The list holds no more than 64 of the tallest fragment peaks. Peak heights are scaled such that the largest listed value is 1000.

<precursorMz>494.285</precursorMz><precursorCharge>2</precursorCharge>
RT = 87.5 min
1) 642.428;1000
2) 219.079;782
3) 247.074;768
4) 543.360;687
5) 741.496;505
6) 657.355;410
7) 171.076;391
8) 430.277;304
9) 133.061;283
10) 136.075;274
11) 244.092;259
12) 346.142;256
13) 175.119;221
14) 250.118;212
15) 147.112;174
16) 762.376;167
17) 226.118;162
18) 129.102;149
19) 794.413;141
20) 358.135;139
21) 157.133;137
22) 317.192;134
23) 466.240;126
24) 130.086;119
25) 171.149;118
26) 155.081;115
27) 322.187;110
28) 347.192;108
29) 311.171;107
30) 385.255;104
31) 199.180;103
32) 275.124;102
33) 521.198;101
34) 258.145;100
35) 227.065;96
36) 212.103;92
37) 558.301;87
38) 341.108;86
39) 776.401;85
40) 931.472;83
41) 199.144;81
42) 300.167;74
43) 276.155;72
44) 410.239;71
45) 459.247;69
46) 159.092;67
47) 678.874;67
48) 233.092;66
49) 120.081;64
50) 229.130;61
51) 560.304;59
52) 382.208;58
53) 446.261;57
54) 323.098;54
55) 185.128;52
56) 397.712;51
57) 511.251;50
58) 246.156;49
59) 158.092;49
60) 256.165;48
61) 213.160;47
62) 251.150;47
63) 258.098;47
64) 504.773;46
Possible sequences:
1. DMVVLLAAR [99%]
Mods: none; Theoretical neutral mass: 986.5583 Da; Explained intensity: 50%; Bonds covered: 7 of 8; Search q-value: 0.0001; Observed mass: 986.555 Da; Stretches of unproven order: D1-M2
Identified fragments: y1 175.119 | y2 246.156 | y3 317.192 | y4 430.277 | y5 543.360 | y6 642.428 | y7 741.496 | b2 247.074 | b3 346.142 | y1-NH3 158.092 | y2-NH3 229.130 | y3-NH3 300.167 | a2 219.079 | int LA-CO 157.133 | int VV-CO 171.149 | int LA 185.128 | int VV 199.144 | int VL 213.160 | int LAA 256.165
Looks chimeric with: DQNYPGAIAIHHPNVAEK/4 at m/z 494.25, with y1 147.112 | b2 244.092 | y2 276.155 | y3 347.192 | b3 358.135 | y4 446.261 | b4 521.198 | y5 560.304 | y6 657.355 | y7 794.413 | y8 931.472

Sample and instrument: The sample material stems from Marchantia polymorpha. Digest: trypsin. Instrument: Orbitrap Exploris 480, HCD.